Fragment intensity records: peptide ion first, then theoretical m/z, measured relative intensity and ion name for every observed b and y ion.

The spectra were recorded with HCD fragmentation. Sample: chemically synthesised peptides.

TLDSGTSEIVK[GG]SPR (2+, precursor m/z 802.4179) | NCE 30
BEGIN PEAKS
175.119 = 8 y1
215.139 = 45 b2
272.172 = 30 y2
330.166 = 39 b3
359.204 = 91 y3
417.198 = 7 b4
474.219 = 6 b5
515.288 = 4 y8(2+)
575.267 = 11 b6
601.342 = 80 y4
637.839 = 8 y11(2+)
662.299 = 5 b7
695.352 = 15 y12(2+)
700.410 = 94 y5
751.894 = 5 y13(2+)
791.342 = 14 b8
813.494 = 69 y6
904.426 = 12 b9
942.537 = 49 y7
1003.494 = 6 b10
1029.569 = 100 y8
1130.616 = 46 y9
1187.638 = 55 y10
1245.632 = 7 b11
1274.670 = 44 y11
1389.697 = 67 y12
END PEAKS

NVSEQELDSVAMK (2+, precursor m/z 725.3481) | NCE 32
BEGIN PEAKS
147.113 = 15 y1
214.119 = 61 b2
278.153 = 15 y2
301.151 = 10 b3
349.190 = 29 y3
430.193 = 2 b4
448.259 = 11 y4
535.291 = 26 y5
650.318 = 30 y6
687.294 = 3 b6
763.402 = 31 y7
892.444 = 31 y8
1020.503 = 26 y9
1149.546 = 20 y10
1236.578 = 100 y11
END PEAKS

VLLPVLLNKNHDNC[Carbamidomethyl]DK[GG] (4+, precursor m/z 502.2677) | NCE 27
BEGIN PEAKS
213.160 = 74 b2
261.156 = 12 y1
326.244 = 8 b3
376.183 = 3 y2
423.297 = 5 b4
522.365 = 2 b5
528.591 = 1 y12(3+)
560.942 = 100 y13(3+)
572.744 = 2 y8(2+)
598.637 = 37 y14(3+)
629.765 = 8 y9(2+)
635.449 = 2 b6
636.332 = 2 y15(3+)
650.256 = 3 y4
686.307 = 14 y10(2+)
742.849 = 22 y11(2+)
792.383 = 13 y12(2+)
840.910 = 40 y13(2+)
902.342 = 2 y6
END PEAKS

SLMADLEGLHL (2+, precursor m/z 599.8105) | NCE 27
BEGIN PEAKS
132.102 = 1 y1
201.123 = 67 b2
269.161 = 23 y2
332.164 = 23 b3
382.245 = 2 y3
403.201 = 8 b4
439.266 = 18 y4
499.752 = 27 y9(2+)
518.228 = 4 b5
556.294 = 3 y10(2+)
568.309 = 16 y5
681.393 = 22 y6
796.420 = 58 y7
867.457 = 95 y8
998.498 = 100 y9
END PEAKS

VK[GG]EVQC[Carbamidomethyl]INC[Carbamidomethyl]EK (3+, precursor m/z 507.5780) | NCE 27
BEGIN PEAKS
147.113 = 4 y1
275.618 = 1 y4(2+)
276.155 = 4 y2
285.666 = 5 b4(2+)
332.160 = 4 y5(2+)
342.214 = 7 b2
349.695 = 19 b5(2+)
412.175 = 8 y6(2+)
429.711 = 11 b6(2+)
436.186 = 16 y3
471.256 = 18 b3
476.205 = 2 y7(2+)
550.229 = 100 y4
570.325 = 37 b4
663.313 = 52 y5
698.383 = 27 b5
711.329 = 4 y10(2+)
823.344 = 64 y6
858.414 = 17 b6
951.402 = 2 y7
END PEAKS

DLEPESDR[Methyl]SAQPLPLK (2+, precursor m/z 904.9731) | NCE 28
BEGIN PEAKS
147.113 = 14 y1
229.118 = 13 b2
260.197 = 4 y2
357.250 = 100 y3
358.161 = 5 b3
512.319 = 5 y9(2+)
567.386 = 22 y5
613.349 = 6 y11(2+)
621.784 = 8 b11(2+)
670.310 = 5 b12(2+)
726.396 = 45 y13(2+)
786.315 = 2 b7
790.918 = 8 y14(2+)
831.920 = 2 b15(2+)
847.460 = 25 y15(2+)
1023.631 = 5 y9
1114.501 = 5 b10
1242.560 = 36 b11
1451.785 = 10 y13
1452.697 = 60 b13
END PEAKS

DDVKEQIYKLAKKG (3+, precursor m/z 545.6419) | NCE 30
BEGIN PEAKS
204.134 = 54 y2
231.061 = 44 b2
258.679 = 5 y5(2+)
322.726 = 15 y6(2+)
330.130 = 10 b3
332.229 = 12 y3
358.167 = 12 b6(2+)
403.266 = 24 y4
404.258 = 24 y7(2+)
458.225 = 2 b4
460.800 = 5 y8(2+)
516.350 = 46 y5
524.829 = 10 y9(2+)
587.267 = 7 b5
589.351 = 61 y10(2+)
616.830 = 12 b10(2+)
644.445 = 37 y6
652.348 = 7 b11(2+)
653.398 = 100 y11(2+)
702.932 = 32 y12(2+)
715.326 = 34 b6
760.446 = 7 y13(2+)
807.509 = 22 y7
828.410 = 29 b7
920.593 = 5 y8
991.473 = 12 b8
1303.689 = 2 b11
END PEAKS

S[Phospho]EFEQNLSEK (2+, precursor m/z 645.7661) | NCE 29
BEGIN PEAKS
147.113 = 15 y1
276.155 = 6 y2
297.048 = 8 b2
363.187 = 31 y3
444.117 = 10 b3
476.271 = 11 y4
497.746 = 23 y8(2+)
590.314 = 27 y5
718.373 = 41 y6
847.416 = 100 y7
994.484 = 47 y8
1123.527 = 7 y9
END PEAKS